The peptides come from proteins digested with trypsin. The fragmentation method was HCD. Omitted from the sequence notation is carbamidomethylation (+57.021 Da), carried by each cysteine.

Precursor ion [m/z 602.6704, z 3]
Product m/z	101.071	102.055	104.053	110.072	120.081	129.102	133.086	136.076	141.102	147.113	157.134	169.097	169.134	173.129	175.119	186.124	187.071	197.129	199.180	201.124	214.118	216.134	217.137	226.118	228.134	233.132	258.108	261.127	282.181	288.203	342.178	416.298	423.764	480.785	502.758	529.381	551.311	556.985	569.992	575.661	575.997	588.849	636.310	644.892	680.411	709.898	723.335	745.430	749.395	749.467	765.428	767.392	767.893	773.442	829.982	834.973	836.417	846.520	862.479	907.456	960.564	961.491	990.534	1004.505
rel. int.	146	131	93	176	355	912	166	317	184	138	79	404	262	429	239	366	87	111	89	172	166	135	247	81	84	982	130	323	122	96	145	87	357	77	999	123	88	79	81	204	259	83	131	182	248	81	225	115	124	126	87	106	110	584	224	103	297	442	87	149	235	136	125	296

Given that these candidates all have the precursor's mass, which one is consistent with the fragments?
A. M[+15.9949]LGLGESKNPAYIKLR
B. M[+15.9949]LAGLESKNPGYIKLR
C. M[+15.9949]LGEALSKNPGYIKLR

Select C (M[+15.9949]LGEALSKNPGYIKLR). Matched ions (b and y): 7 for A, 12 for B and 14 for C.

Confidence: firm, 99%
Explained peaks: {"imm. E": 102.055, "imm. M": 104.053, "imm. Y": 136.076, "y_1": 175.119, "b_2-CH4SO": 197.129, "a_2": 233.132, "int(GEA)": 258.108, "b_2": 261.127, "y_2": 288.203, "y_3": 416.298, "y_7 2+": 423.764, "y_8 2+": 480.785, "y_4": 529.381, "y_11 2+": 644.892, "y_12 2+": 680.411, "y_6": 749.467, "y_14 2+": 773.442, "y_15 2+": 829.982, "y_7": 846.520, "y_8": 960.564}